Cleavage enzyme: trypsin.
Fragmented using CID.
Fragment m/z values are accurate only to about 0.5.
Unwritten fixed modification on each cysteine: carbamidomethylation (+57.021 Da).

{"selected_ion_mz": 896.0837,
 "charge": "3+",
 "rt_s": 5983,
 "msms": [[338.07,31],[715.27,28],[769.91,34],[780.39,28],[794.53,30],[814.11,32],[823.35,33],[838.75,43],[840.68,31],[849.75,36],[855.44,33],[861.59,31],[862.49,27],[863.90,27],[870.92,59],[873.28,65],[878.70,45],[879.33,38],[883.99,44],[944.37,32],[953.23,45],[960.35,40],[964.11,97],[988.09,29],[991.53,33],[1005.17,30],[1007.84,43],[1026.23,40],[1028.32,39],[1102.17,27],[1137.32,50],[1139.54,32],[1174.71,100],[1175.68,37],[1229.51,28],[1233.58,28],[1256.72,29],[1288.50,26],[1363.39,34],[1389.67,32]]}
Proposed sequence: DLDSAEELSSQLGELFEEDQLYR
Confidence: 90%
Molecular formula: C115H176N28O46
Precursor error: -0.0 ppm
Interpreted peaks:
  338.07 y2
  794.53 b15²⁺
  823.35 y6
  863.90 y14²⁺
  873.28 b8
  960.35 b9
  964.11 y16²⁺
  988.09 b18-H2O²⁺
  1028.32 y17²⁺
  1229.51 y21²⁺
  1256.72 b22²⁺
  1288.50 b12